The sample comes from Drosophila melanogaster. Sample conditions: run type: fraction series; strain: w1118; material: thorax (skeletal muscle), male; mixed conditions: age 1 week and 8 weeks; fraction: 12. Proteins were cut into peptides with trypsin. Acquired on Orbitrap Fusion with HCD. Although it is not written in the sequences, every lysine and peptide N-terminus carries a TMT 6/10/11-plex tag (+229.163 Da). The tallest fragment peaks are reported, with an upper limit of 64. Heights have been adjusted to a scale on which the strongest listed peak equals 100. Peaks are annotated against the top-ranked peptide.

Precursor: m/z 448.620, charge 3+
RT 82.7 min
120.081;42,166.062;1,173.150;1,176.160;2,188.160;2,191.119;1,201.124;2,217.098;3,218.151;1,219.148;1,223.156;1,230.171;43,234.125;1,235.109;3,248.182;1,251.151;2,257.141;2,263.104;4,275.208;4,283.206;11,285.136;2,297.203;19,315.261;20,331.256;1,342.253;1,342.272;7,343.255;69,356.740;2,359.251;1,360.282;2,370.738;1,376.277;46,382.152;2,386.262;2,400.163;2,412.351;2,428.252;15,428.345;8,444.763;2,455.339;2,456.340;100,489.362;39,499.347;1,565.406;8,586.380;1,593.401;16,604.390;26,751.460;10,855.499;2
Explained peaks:
376.277,y1 +K
489.362,y2 +I
604.390,y3 +D
751.460,y4 +F
444.763,y5 2+ +H
343.255,b1 +I
456.340,b2 +L
593.401,b3 +H
297.203,b3 2+
370.738,b4 2+ +F
855.499,b5 +D
428.252,b5 2+
359.251,y1-NH3
586.380,y3-H2O
315.261,a1
428.345,a2
565.406,a3
223.156,internal LH-CO
235.109,internal FD-CO
251.151,internal LH
257.141,internal HF-CO
263.104,internal FD
285.136,internal HF
400.163,internal HFD
120.081,imm. F
230.171,intact tag
Peptide candidates:
- ILHFDIK, 99%
Modified residues: only the fixed ones; Molecular formula: C59[13C]8H108N12[15N]2O14; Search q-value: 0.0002; Protein: GH05102p (CT10168, Q9VR44); Residues: 302-308; Taxon: Drosophila melanogaster